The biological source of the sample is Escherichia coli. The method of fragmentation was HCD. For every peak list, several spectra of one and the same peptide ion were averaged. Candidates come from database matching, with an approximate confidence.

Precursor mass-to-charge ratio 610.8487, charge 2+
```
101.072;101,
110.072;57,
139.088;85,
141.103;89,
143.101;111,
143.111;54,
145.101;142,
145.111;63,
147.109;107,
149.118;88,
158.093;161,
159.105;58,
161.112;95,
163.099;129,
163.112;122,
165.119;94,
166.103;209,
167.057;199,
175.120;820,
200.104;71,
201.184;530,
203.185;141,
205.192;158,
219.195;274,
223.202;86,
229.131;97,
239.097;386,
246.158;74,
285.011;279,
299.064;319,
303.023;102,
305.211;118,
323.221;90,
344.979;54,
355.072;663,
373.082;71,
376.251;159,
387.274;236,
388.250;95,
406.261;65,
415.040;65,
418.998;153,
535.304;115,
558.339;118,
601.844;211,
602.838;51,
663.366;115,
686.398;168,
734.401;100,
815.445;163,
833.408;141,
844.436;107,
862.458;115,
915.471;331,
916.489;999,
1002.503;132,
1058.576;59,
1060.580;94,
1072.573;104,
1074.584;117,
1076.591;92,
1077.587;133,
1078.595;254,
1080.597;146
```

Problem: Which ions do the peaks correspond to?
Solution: {"y(1)+": 175.120, "y(2)+": 246.158, "y(5)+": 558.339, "y(6)+": 686.398, "y(7)+": 815.445, "b(1)+": 406.261, "b(2)+": 535.304, "b(3)+": 663.366, "b(4)+": 734.401, "b(5)+": 862.458, "y(1)-NH3+": 158.093, "y(2)-NH3+": 229.131, "parent-H2O++": 601.844, "imm. Q": 101.072, "whole tag": 305.211}

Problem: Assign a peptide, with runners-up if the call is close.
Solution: [+304.2054]-TEQAQLAR
Match probability: 99%

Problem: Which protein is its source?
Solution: Soluble lytic murein transglycosylase (slt, P0AGC3), residues 441 to 448.

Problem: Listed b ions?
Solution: b1, b2, b3, b4 and b5.